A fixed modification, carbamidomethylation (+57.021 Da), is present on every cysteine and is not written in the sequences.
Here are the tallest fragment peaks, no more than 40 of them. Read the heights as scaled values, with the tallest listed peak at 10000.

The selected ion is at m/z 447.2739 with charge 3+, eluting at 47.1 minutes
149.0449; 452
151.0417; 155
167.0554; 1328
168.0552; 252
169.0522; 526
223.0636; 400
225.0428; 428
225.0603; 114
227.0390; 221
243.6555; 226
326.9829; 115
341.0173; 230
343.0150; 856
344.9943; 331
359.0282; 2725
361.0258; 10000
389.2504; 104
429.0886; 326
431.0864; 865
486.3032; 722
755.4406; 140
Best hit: IAK(gg)SGALVPLTR 0.90
Elemental formula: C59H106N18O17
Theoretical neutral mass: 1338.7983 Da
Error: +1.1 ppm
Matched intensity: 6%
Bond coverage: 3 of 11
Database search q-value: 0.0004
Protein match: Vacuolar protein 8 (A0A0F7STC1)
Location: 155-166
Residues the ladder does not order: I1-L7, L10-R12
Assigned peaks: y4^2 = 243.6555, y3 = 389.2504, y4 = 486.3032, b7 = 755.4406

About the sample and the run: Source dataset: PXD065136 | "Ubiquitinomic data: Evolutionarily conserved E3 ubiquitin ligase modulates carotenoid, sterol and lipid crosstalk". Species: Phaffia rhodozyma. Sample conditions: strain: CBS 6938; genotype: wild type; material: cells; time: 12 h culture; extract: K-ε-GG ubiquitin remnant peptide enrichment. The proteins underwent trypsin digestion. Instrument: Q Exactive HF-X; fragmentation: HCD.